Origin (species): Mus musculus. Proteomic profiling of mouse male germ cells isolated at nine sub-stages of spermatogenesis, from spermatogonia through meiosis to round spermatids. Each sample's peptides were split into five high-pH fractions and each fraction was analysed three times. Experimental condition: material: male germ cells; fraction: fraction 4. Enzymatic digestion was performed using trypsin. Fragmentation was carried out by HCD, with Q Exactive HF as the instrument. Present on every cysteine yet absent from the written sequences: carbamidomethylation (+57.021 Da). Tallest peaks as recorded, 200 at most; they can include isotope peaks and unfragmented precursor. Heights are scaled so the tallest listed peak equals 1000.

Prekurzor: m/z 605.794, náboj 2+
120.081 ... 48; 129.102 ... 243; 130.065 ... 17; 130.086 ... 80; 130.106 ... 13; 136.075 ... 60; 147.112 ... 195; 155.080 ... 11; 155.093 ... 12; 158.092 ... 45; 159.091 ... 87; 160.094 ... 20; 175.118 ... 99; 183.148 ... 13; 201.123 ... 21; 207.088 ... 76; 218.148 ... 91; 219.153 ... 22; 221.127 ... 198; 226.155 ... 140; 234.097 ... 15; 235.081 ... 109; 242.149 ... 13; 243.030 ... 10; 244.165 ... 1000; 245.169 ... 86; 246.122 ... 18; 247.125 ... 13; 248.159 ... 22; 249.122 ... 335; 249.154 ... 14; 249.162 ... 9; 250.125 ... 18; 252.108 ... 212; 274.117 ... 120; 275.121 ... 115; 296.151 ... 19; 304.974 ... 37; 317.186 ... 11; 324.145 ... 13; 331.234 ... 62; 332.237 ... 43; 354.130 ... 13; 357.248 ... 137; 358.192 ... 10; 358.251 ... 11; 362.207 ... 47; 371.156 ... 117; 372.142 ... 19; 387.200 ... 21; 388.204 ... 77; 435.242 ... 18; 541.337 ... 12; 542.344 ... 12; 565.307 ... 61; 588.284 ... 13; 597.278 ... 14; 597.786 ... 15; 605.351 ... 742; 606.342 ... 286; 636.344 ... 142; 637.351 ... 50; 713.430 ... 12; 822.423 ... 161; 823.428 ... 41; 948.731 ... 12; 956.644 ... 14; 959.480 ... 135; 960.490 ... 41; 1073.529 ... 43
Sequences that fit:
1. HNHWAGLYGR: 0.99
PTMs: none
Chemical formula: C55H75N19O13
Calculated mass: 1209.5792 Da
Explained intensity: 24%
Taxon: Mus musculus
Measured neutral mass: 1209.573 Da
Order not shown by the fragments: G6-G9
Marked peaks:
252.108 b2
822.423 y7
636.344 y6
959.480 y8
371.156 b3-H2O
235.081 b2-NH3
175.118 y1
159.091 imm(W)
565.307 y5
136.075 imm(Y)
637.351 y6 iso1
158.092 y1-NH3
1073.529 y9
823.428 y7 iso1
960.490 y8 iso1
160.094 imm(W) iso1
372.142 b3-NH3
234.097 b2-H2O
597.278 precursor-NH3^2
242.149 internal-AGL